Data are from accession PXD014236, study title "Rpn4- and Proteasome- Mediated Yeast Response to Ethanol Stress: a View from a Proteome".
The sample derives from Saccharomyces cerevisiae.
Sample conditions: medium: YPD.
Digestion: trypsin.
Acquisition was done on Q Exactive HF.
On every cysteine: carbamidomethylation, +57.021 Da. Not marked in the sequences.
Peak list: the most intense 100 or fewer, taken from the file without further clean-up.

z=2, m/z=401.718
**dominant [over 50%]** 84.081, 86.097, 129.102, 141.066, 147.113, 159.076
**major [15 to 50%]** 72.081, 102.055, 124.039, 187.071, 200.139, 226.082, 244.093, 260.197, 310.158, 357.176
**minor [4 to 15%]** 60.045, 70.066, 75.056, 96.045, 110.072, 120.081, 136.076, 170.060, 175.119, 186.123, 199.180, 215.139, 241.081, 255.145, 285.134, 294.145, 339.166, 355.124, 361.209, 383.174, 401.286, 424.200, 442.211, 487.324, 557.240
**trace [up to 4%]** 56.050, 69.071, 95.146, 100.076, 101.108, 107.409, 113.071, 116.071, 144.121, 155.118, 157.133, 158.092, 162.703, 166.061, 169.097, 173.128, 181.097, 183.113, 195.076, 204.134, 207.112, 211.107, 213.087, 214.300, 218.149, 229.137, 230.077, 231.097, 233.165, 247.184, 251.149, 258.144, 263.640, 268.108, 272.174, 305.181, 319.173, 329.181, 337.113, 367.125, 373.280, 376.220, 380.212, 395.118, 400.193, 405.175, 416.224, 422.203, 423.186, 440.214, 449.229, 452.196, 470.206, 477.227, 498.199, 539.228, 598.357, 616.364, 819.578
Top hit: GEENIIK
Match confidence: 0.60
Competing matches: GEENLIK - 0.30
Leucine and isoleucine cannot be told apart here.
Neutral mass: 801.421 Da
Fragment matches for the first candidate:
imm K-NH3 84.081
imm L/I 86.097
imm K 101.108
imm E 102.055
y1-H2O 129.102
y1 147.113
a2 159.076
b2 187.071
y2 260.197
ENI-H2O internal 339.166
ENI internal 357.176
y3 373.280
y4 487.324
y5-H2O 598.357
y5 616.364